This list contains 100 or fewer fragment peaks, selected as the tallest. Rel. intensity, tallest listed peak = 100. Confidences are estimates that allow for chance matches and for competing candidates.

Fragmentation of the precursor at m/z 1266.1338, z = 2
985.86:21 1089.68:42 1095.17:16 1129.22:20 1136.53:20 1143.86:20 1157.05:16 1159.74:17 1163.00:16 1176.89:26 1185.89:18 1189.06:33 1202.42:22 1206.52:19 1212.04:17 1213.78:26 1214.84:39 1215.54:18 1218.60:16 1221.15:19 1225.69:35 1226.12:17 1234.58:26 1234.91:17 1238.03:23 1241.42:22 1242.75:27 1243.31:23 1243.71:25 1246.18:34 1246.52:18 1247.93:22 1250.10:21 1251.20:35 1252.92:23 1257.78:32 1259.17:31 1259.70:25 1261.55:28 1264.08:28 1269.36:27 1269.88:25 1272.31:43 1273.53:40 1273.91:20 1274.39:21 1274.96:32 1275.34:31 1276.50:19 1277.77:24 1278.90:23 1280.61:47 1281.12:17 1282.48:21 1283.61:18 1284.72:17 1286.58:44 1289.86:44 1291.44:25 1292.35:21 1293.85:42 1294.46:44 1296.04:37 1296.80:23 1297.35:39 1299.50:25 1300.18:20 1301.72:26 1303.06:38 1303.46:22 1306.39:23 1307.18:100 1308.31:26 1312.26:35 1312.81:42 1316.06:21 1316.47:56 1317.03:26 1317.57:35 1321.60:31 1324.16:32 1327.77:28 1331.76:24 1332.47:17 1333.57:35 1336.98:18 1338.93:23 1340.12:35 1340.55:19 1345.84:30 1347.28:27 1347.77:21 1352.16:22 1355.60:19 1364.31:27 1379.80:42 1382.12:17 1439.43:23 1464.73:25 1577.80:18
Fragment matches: 1089.68 -> y10, 1218.60 -> y11 +E, 1333.57 -> y12 +D, 1464.73 -> y13 +M, 1577.80 -> y14 +L
Peptide matches:
  ALVMDPDVLLMDEPFAALDAQTR (prob. 0.60)
Observed mass: 2530.253 Da

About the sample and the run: Material from Nitrosopumilus maritimus SCM1 was analysed. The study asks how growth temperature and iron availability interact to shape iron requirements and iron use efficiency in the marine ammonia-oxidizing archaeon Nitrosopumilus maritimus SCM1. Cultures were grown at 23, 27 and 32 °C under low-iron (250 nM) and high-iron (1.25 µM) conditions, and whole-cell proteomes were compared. The sample: strain: SCM1; material: whole cells; medium: trace metal clean medium with 1 mM ammonia. Proteolysis: trypsin. The instrument in this experiment was Orbitrap Fusion. Fragment m/z values are accurate only to about 0.5.